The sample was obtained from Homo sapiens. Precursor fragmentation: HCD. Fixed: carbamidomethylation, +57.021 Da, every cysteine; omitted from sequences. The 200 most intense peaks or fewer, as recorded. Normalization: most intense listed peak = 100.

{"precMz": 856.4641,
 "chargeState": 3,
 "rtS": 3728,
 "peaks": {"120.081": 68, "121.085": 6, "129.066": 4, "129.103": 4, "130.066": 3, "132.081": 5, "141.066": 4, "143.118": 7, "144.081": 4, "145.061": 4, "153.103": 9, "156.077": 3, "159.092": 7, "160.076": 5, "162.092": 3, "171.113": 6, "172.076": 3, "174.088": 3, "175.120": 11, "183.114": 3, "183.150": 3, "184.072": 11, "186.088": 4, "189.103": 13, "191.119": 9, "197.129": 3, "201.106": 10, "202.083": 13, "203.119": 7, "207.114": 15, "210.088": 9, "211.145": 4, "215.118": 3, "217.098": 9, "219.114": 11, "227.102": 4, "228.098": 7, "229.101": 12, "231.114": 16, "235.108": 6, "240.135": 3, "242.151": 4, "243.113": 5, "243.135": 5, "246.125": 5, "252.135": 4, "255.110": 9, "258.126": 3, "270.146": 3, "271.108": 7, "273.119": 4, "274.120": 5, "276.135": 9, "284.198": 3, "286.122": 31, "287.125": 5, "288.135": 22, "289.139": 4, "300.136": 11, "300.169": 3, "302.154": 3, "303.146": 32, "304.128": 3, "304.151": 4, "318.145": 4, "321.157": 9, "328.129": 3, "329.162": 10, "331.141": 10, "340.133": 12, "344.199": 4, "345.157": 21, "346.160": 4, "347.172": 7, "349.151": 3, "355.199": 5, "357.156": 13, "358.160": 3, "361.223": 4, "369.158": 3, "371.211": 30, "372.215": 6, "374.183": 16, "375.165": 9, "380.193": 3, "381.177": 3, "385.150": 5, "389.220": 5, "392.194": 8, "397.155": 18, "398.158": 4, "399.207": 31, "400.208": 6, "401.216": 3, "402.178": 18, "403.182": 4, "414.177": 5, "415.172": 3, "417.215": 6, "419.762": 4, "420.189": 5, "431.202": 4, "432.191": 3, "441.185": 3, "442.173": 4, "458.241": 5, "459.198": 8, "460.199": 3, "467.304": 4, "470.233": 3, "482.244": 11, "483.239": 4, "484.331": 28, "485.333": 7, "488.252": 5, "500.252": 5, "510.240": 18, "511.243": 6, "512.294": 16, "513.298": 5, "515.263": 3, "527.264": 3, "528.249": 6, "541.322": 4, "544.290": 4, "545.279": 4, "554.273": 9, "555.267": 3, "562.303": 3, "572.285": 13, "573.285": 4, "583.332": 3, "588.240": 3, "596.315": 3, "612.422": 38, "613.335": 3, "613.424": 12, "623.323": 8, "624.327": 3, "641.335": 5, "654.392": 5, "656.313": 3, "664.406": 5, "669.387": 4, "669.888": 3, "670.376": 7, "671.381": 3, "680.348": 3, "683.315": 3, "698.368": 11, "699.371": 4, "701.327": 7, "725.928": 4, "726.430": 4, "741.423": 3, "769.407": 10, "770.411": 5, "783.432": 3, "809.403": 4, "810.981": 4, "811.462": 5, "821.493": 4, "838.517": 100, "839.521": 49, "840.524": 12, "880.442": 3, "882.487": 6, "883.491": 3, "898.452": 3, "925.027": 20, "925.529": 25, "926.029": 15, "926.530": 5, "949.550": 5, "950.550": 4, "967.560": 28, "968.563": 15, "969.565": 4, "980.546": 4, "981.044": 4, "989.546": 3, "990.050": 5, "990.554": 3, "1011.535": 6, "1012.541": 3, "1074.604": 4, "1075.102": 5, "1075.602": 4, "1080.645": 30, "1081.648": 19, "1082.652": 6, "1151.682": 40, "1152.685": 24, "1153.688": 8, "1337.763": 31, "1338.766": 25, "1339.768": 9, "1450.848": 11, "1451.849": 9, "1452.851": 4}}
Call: GGSFAGLEPMGLLWALEPEKPLVR (confidence 0.99)
Theoretical neutral mass: 2566.3618 Da
Error: +3.4 ppm
Order taken from the database: G1-S3, G6-L7, P9-M10, G11-L12, P18-E19, P21-V23
Annotation:
  120.081 imm(F)
  121.085 imm(F) isotope
  129.066 internal AG
  143.118 internal GL-CO
  145.061 internal GS
  159.092 imm(W)
  171.113 internal GL
  174.088 a_3
  175.120 y_1
  183.150 internal PL-CO
  184.072 b_3-H2O
  191.119 internal FA-CO
  201.106 internal PM-CO
  202.083 b_3
  207.114 internal SF-CO
  211.145 internal PL
  217.098 internal SF-H2O
  219.114 internal FA
  227.102 internal EP
  229.101 internal PM
  235.108 internal SF
  242.151 internal AGL
  243.135 internal LE
  258.126 internal WA
  276.135 internal FAG
  284.198 internal GLL
  286.122 internal PMG
  287.125 internal PMG isotope
  302.154 internal MGL
  321.157 a_4
  331.141 b_4-H2O
  349.151 b_4
  355.199 internal PEK
  371.211 internal LWA
  372.215 internal LWA isotope
  389.220 internal FAGL
  392.194 a_5
  399.207 internal PMGL
  400.208 internal PMGL isotope
  402.178 b_5-H2O
  403.182 b_5-H2O isotope
  419.762 y_7²⁺
  420.189 b_5
  459.198 b_6-H2O
  460.199 b_6-H2O isotope
  467.304 y_4-NH3
  484.331 y_4
  485.333 y_4 isotope
  500.252 internal WALE
  512.294 internal PMGLL
  513.298 internal PMGLL isotope
  572.285 b_7-H2O
  573.285 b_7-H2O isotope
  612.422 y_5
  613.424 y_5 isotope
  664.406 internal PEKPLV
  669.387 y_11²⁺
  669.888 y_11²⁺ isotope
  698.368 internal PMGLLW
  699.371 internal PMGLLW isotope
  701.327 b_8-H2O
  725.928 y_12²⁺
  726.430 y_12²⁺ isotope
  810.981 y_14²⁺
  821.493 y_7-NH3
  838.517 y_7
  839.521 y_7 isotope
  840.524 y_7 2nd isotope
  925.027 y_16²⁺
  925.529 y_16²⁺ isotope
  926.029 y_16²⁺ 2nd isotope
  926.530 y_16²⁺ 3rd isotope
  949.550 y_8-H2O
  950.550 y_8-H2O isotope
  967.560 y_8
  968.563 y_8 isotope
  969.565 y_8 2nd isotope
  980.546 y_17-H2O²⁺
  981.044 y_17-H2O²⁺ isotope
  989.546 y_17²⁺
  990.050 y_17²⁺ isotope
  990.554 y_17²⁺ 2nd isotope
  1074.604 y_19²⁺
  1075.102 y_19²⁺ isotope
  1075.602 y_19²⁺ 2nd isotope
  1080.645 y_9
  1081.648 y_9 isotope
  1082.652 y_9 2nd isotope
  1151.682 y_10
  1152.685 y_10 isotope
  1153.688 y_10 2nd isotope
  1337.763 y_11
  1338.766 y_11 isotope
  1339.768 y_11 2nd isotope
  1450.848 y_12
  1451.849 y_12 isotope
  1452.851 y_12 2nd isotope